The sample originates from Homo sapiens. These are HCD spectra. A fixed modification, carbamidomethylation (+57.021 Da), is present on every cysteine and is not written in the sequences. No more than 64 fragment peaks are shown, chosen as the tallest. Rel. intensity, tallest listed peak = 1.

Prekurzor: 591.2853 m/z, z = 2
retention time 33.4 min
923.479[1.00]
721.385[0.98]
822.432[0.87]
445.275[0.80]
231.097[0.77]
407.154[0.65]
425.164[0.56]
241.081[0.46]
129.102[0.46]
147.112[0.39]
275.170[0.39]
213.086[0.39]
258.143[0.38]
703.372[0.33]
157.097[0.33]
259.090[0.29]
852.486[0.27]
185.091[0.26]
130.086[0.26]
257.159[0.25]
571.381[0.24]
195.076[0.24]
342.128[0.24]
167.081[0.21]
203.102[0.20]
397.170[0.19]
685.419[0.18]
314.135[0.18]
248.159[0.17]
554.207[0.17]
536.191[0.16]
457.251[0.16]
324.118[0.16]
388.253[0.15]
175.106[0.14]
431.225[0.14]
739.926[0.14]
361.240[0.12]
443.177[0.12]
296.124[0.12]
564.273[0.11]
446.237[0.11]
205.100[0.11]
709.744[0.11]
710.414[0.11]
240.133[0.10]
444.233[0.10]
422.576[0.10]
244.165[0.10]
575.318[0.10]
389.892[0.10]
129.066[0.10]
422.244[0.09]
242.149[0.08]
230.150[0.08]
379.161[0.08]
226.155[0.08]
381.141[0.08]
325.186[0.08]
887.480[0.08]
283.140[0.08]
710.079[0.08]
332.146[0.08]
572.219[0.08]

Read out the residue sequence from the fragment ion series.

The precursor has m/z 591.2853 and charge 2+, which gives a neutral mass of 1180.556 Da.

y ions, from the C-terminus, starting at water plus a proton (19.018):
y1 147.112: +128.094 = K
y2 275.170: +128.058 = Q
y3 388.253: +113.083 = L/I
y4 445.275: +57.022 = G
y6 721.385: +276.110 = tentatively E + F, order unknown
y7 822.432: +101.047 = T
y8 923.479: +101.047 = T
Last y ion to MH+: 258.08 = maybe E + E

Together the steps give <gap 258.08>TT<gap 276.110>GLQK, with each open stretch written as its mass. Each L may be isoleucine.

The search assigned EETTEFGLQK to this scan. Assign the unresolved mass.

258.08: EE, 258.085 by calculation
276.110: EF, 276.111 by calculation
The whole peptide comes to 1180.561 Da, against 1180.556 measured.

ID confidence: 0.99
What each peak is: 129.102 is y1-H2O; 130.086 is y1-NH3; 147.112 is y1; 175.106 is int TT-CO; 185.091 is int TT-H2O; 203.102 is int TT; 231.097 is a2; 241.081 is b2-H2O; 242.149 is int LQ; 257.159 is y2-H2O; 258.143 is y2-NH3; 259.090 is b2; 275.170 is y2; 332.146 is a3; 342.128 is b3-H2O; 388.253 is y3; 443.177 is b4-H2O; 445.275 is y4; 446.237 is int FGLQ; 572.219 is b5-H2O; 575.318 is y5-NH3; 703.372 is y6-H2O; 721.385 is y6; 822.432 is y7; 923.479 is y8